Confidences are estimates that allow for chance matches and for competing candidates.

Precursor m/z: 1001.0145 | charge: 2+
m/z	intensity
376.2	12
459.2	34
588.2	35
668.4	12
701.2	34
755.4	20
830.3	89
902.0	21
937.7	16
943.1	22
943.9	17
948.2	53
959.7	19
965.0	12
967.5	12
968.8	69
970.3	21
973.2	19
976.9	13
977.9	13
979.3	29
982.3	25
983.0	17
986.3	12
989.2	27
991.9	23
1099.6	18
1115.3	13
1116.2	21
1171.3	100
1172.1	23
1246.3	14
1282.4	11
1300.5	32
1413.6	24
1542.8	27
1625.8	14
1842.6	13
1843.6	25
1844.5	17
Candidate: [TMT6plex]-NDEIEPTAFSYEK[TMT6plex]
Probability: 99%
Molecular formula: C84[13C]8H139N17[15N]2O30; Calculated mass: 2000.0144 Da; Explained intensity: 52%; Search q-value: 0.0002; Protein match: 1-phosphatidylinositol 4,5-bisphosphate phosphodiesterase beta-4 (PLCB4, Q15147); Protein's organism: Homo sapiens; Precursor neutral mass: 2000.014 Da
Peaks accounted for: 1171.3 = y8; 830.3 = b5; 588.2 = b3; 701.2 = b4; 459.2 = b2; 1300.5 = y9; 1542.8 = y11; 1413.6 = y10; 991.9 = parent-18^2+; 1172.1 = y8 isotope; 755.4 = y4; 973.2 = y6; 1099.6 = b8; 1246.3 = b9; 1625.8 = b12; 668.4 = y3; 376.2 = y1

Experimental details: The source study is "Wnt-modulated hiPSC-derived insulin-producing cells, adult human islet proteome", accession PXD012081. Source species: Homo sapiens. Sample conditions: run type: fraction series; material: hiPSC-derived pancreatic endocrine cells and adult pancreatic islets (mixed in TMT pool); extract: basic pH reversed-phase peptide fraction. Digestion of the proteins employed trypsin. Fragmentation: CID; instrument: Orbitrap Fusion. Expect fragment mass errors of up to 0.5 m/z.